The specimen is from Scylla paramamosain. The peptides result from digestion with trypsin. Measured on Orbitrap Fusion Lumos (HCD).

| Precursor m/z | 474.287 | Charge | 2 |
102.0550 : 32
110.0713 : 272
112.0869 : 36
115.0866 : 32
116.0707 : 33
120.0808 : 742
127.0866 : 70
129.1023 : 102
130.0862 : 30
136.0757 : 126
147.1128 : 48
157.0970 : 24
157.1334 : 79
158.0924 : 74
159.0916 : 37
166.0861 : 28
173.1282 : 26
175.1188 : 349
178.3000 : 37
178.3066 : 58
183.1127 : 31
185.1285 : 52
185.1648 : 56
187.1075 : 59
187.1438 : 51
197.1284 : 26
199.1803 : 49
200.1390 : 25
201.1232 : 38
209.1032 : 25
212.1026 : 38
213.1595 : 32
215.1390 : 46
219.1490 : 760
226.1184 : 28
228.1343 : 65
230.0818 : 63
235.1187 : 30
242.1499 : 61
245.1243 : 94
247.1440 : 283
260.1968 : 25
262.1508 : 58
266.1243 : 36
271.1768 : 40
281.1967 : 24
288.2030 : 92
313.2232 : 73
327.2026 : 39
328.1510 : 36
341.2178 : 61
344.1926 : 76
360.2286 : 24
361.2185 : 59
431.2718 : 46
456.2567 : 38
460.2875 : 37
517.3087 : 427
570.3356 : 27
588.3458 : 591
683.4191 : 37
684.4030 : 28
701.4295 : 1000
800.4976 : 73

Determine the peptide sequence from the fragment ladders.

Charge 2+ and m/z 474.287 put the neutral mass of the precursor at 946.559 Da.

y series, C-terminal end first, starting from the mass of water plus a proton (19.018):
y1 175.1188: +156.1010 = R
y2 262.1508: +87.0320 = S
y3 361.2185: +99.0677 = V
y4 460.2875: +99.0690 = V
y5 517.3087: +57.0212 = G
y6 588.3458: +71.0371 = A
y7 701.4295: +113.0837 = L/I
y8 800.4976: +99.0681 = V
Final y -> MH+: 147.07 = F

The b series goes from the N-terminus, and its starting value is a proton (1.007):
b2 247.1440: +246.1367 = a gap consistent with F + V
b3 360.2286: +113.0846 = L/I

With a calculated mass of 946.560 Da, FVLAGVVSR is the matched peptide. Note that the steps do not separate L from I.

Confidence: 99%
What each peak is:
701.4295	y7
219.1490	a2
120.0808	F immonium
588.3458	y6
517.3087	y5
175.1188	y1
247.1440	b2
129.1023	int. GV-CO
245.1243	y2-NH3
157.1334	int. LA-CO
344.1926	y3-NH3
158.0924	y1-NH3
800.4976	y8
228.1343	int. AGV
242.1499	int. LAG
341.2178	int. VLAG
187.1075	int. VS
361.2185	y3
262.1508	y2
185.1648	int. VL-CO
185.1285	int. LA
327.2026	int. AGVV
683.4191	y7-H2O
460.2875	y4
112.0869	R-NH3 immonium
213.1595	int. VL
684.4030	y7-NH3
570.3356	y6-H2O
360.2286	b3
157.0970	int. GV